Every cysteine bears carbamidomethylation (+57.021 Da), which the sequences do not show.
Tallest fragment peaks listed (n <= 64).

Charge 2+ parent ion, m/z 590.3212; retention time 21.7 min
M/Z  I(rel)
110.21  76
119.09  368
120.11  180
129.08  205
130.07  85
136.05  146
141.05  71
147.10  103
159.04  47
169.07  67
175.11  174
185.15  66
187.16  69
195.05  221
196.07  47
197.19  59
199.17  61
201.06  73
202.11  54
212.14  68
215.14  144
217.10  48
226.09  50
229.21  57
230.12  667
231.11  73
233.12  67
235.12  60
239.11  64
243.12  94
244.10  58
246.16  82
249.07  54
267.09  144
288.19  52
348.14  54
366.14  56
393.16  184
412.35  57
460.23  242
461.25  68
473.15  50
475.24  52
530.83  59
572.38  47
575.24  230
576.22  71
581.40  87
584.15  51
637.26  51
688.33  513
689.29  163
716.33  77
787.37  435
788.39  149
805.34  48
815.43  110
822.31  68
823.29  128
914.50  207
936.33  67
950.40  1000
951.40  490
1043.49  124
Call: TQYVLDTLAR
How sure: very high
Monoisotopic mass: 1178.6295 Da; Precursor mass error: -1.4 ppm; Backbone bonds with an ion: 7 of 9; Protein's organism: Drosophila melanogaster; Measured neutral mass: 1178.628 Da; Order not fixed by the main ion series: T1-Q2, T7-L8
Peak labels:
- Imm-Y, 136.05
- y1, 175.11
- b2-H2O, 212.14
- b2, 230.12
- y2, 246.16
- y5²⁺, 288.19
- b3, 393.16
- y4, 460.23
- y4 isotope, 461.25
- b4-NH3, 475.24
- y5, 575.24
- y5 isotope, 576.22
- parent-H2O²⁺, 581.40
- y6, 688.33
- y6 isotope, 689.29
- y7, 787.37
- y7 isotope, 788.39
- y8, 950.40
- y8 isotope, 951.40

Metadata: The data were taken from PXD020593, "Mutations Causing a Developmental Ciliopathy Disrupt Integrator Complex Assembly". Organisms in this study: Drosophila melanogaster and Homo sapiens. Proteolysis was carried out with trypsin. Mass spectrometer: Orbitrap Fusion. Fragments were measured at unit resolution, so match them within 0.5 m/z.